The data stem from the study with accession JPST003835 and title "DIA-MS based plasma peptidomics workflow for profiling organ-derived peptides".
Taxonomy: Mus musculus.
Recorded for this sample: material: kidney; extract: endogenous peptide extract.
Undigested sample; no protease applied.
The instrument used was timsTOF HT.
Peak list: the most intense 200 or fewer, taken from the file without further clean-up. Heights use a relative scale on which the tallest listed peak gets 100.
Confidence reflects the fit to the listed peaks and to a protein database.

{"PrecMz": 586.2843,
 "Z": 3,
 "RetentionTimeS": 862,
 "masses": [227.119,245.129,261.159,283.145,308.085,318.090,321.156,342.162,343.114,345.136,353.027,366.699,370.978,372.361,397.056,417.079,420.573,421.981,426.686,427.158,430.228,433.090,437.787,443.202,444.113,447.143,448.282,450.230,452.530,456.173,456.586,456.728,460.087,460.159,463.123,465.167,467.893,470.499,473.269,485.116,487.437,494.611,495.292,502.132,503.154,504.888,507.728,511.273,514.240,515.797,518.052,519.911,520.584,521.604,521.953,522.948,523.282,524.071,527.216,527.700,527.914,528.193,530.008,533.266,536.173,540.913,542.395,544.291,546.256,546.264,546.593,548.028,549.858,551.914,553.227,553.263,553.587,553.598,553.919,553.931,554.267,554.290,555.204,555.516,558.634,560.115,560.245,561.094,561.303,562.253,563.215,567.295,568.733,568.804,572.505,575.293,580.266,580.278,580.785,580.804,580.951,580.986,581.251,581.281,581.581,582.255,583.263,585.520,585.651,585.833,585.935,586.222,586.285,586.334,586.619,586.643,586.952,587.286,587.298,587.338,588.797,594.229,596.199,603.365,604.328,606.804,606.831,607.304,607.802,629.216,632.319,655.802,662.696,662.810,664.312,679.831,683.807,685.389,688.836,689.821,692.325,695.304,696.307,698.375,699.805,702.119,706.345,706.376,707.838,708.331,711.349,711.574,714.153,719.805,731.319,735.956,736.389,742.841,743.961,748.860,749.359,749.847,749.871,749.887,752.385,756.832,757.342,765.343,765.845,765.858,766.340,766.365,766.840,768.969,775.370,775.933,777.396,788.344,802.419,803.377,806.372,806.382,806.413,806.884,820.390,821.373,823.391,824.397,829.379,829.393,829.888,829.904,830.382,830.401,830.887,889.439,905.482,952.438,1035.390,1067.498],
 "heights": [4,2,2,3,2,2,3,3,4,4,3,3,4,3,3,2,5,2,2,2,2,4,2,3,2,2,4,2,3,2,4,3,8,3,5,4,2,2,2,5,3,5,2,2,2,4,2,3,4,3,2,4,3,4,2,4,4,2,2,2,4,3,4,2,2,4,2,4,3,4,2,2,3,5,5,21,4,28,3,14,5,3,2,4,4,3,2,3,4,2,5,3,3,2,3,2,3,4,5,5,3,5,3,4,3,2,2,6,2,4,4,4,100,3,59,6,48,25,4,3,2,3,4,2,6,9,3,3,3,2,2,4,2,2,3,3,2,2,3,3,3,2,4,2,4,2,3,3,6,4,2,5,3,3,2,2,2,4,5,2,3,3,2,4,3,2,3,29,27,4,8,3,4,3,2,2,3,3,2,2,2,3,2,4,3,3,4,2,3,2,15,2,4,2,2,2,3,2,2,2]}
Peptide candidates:
1. VKDSDFLEKNMSTDK (prob. 0.99)
Elemental formula: C74H121N19O28S
Calculated monoisotopic mass: 1755.8349 Da
Precursor error: -2.2 ppm
Intensity explained: 46%
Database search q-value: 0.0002
Protein: Acyl-coenzyme A diphosphatase NUDT19 (Nudt19, P11930)
Taxon: Mus musculus
Fragment assignments: 430.228 b4, 533.266 y9(2+), 553.263 y14(3+), 553.598 y14(3+) iso1, 553.931 y14(3+) iso2, 554.267 y14(3+) iso3, 580.278 precursor-18(3+), 581.251 y5, 582.255 y5 iso1, 586.285 precursor(3+), 586.619 precursor(3+) iso1, 586.952 precursor(3+) iso2, 587.286 precursor(3+) iso3, 588.797 b10(2+), 606.804 y10(2+), 607.304 y10(2+) iso1, 607.802 y10(2+) iso2, 655.802 y11-17(2+), 664.312 y11(2+), 688.836 b12-18(2+), 692.325 b6, 695.304 y6, 707.838 y12(2+), 756.832 y13-17(2+), 765.343 y13(2+), 765.845 y13(2+) iso1, 766.340 y13(2+) iso2, 766.840 y13(2+) iso3, 806.382 y7-17, 820.390 y14-18(2+), 823.391 y7, 824.397 y7 iso1, 829.379 y14(2+), 952.438 y8